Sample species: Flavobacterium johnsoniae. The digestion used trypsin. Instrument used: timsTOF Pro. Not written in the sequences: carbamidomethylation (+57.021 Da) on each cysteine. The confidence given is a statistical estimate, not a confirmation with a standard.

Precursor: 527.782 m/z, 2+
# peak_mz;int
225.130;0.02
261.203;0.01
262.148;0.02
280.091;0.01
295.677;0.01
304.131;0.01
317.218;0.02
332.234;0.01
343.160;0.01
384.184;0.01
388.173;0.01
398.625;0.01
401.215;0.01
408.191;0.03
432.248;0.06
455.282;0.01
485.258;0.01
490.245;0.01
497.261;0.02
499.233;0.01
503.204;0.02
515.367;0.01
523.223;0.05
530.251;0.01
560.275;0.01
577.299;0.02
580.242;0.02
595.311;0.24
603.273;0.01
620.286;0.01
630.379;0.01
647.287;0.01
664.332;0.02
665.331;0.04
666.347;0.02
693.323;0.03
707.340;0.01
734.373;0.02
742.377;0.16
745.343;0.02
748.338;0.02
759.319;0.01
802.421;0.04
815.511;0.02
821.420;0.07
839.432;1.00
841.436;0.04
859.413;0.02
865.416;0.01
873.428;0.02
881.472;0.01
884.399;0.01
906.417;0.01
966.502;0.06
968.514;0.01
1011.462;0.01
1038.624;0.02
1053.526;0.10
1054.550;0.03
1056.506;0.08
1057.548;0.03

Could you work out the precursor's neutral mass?
Result 1053.549 Da; calc: (m/z − 1.00728) × 2.

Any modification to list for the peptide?
Yes, modified as follows: deamidation on N6.

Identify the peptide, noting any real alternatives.
SKPFYN[Deamidated]GLK
Assignment confidence: confident
Runners-up: -

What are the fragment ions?
317.218 y3, 408.191 int(PFY), 432.248 y4, 523.223 int(PFYN[Deamidated]), 580.242 int(PFYN[Deamidated]G), 595.311 y5, 693.323 int(PFYN[Deamidated]GL), 742.377 y6, 839.432 y7

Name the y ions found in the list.
y3, y4, y5, y6 and y7.

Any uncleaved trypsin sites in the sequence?
No missed cleavages.

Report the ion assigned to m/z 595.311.
That peak, m/z 595.311, is y5: the last 5 residues (YNGLK), charge 1+.